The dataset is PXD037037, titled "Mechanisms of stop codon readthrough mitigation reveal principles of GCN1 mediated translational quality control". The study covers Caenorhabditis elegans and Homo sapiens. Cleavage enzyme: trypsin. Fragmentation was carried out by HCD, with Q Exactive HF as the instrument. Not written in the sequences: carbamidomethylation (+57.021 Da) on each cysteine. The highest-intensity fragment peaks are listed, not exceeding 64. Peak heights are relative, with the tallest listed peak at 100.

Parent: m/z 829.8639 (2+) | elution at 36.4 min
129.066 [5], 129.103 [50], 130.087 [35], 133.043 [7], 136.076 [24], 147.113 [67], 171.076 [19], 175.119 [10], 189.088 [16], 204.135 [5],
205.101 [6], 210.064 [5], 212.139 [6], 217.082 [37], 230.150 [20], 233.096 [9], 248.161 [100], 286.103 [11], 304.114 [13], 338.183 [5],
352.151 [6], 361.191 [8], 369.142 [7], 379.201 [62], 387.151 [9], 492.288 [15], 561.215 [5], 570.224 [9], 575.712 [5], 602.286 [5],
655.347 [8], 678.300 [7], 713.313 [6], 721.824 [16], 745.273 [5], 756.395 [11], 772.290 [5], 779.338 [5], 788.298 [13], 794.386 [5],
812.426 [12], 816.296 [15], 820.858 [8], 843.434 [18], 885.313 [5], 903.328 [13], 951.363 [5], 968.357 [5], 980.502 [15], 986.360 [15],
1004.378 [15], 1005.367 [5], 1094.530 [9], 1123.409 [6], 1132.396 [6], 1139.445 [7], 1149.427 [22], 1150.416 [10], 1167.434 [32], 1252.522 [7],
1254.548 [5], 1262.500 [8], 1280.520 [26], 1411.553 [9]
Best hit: TDSTCNHSTYIMTK
Conf.: 0.99
PTMs: only the fixed ones | Formula: C67H107N19O26S2 | Calculated mass: 1657.7076 Da | Share of listed intensity explained: 84% | Bond coverage: 12 of 13 | Organism: Caenorhabditis elegans
Peaks accounted for: 129.103 is y1-H2O, 130.087 is y1-NH3, 133.043 is imm. C(cam), 136.076 is imm. Y, 147.113 is y1, 189.088 is a2, 205.101 is internal MT-CO, 217.082 is b2, 230.150 is y2-H2O, 233.096 is internal MT, 248.161 is y2, 286.103 is b3-H2O, 304.114 is b3, 352.151 is internal STY, 361.191 is y3-H2O, 379.201 is y3, 387.151 is b4-H2O, 492.288 is y4, 575.712 is b10-NH3(2+), 655.347 is y5, 678.300 is y11(2+), 713.313 is y12-NH3(2+), 721.824 is y12(2+), 756.395 is y6, 779.338 is y13(2+), 788.298 is a7, 816.296 is b7, 820.858 is prec-H2O(2+), 843.434 is y7, 885.313 is b8-H2O, 903.328 is b8, 986.360 is b9-H2O, 1004.378 is b9, 1094.530 is y9, 1139.445 is a10, 1149.427 is b10-H2O, 1150.416 is b10-NH3, 1167.434 is b10, 1252.522 is a11, 1254.548 is y10, 1262.500 is b11-H2O, 1280.520 is b11, 1411.553 is b12